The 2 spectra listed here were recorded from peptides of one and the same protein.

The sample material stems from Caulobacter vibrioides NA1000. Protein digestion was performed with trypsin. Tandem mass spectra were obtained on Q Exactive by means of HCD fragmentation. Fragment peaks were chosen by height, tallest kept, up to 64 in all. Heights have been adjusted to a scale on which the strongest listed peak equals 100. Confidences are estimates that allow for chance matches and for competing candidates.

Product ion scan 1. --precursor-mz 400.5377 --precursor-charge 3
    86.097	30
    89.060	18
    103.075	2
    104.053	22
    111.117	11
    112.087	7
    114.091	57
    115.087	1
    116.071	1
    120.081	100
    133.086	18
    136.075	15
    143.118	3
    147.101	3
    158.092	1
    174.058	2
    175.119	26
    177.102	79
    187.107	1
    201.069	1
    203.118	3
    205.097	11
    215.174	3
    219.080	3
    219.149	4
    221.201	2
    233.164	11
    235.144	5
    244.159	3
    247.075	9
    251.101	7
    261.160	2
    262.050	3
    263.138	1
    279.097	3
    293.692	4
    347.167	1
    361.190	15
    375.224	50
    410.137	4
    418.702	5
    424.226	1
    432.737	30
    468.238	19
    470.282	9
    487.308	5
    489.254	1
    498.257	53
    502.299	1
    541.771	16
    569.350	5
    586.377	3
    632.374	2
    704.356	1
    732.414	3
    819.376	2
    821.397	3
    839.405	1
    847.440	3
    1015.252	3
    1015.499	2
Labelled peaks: y1 = 175.12, y4 = 487.31, y4++ = 244.16, y5 = 586.38, y5++ = 293.69, y6++ = 375.22, y7++ = 432.74, y8++ = 498.26, b2 = 205.10, y1-NH3 = 158.09, y4-NH3 = 470.28, y5-NH3 = 569.35, y6-NH3 = 732.41, y7-NH3 = 847.44, y7-NH3++ = 424.23, y8-H2O++ = 489.25, a2 = 177.10, int MD-CO = 219.08, int YV-CO = 235.14, int MD = 247.08, int DY-CO = 251.10, int YV = 263.14, int DY = 279.10, int MDY = 410.14, imm(M) = 104.05, imm(R-NH3) = 112.09, imm(F) = 120.08, imm(Y) = 136.08
Peptide call: GFMDYVGVRR
Assignment confidence: almost certain

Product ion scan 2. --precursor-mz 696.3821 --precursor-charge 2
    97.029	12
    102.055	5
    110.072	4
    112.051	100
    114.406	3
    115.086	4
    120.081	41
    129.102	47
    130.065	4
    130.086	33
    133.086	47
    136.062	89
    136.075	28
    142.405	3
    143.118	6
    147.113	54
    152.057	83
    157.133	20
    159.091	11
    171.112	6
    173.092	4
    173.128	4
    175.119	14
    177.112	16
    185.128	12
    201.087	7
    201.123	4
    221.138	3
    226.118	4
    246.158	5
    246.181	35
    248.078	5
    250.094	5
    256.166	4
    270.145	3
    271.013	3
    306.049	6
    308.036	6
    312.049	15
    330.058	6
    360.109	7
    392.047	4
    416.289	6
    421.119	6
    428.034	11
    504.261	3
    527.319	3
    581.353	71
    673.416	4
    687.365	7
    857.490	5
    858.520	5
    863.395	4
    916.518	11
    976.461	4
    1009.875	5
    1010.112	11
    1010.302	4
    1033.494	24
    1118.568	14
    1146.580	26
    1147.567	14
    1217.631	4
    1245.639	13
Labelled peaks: y1 = 147.11, y2 = 246.18, y4 = 416.29, y8 = 858.52, y10++ = 581.35, b7 = 863.40, b8 = 976.46, b9 = 1033.49, b10 = 1146.58, b11 = 1245.64, y1-H2O = 129.10, y1-NH3 = 130.09, p-H2O++ = 687.37, imm(E) = 102.06, imm(F) = 120.08
Peptide call: DDFRTEVLGLVK
Assignment confidence: almost certain

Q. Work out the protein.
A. NAD-specific glutamate dehydrogenase GdhZ (gdhZ, A0A0H3C571).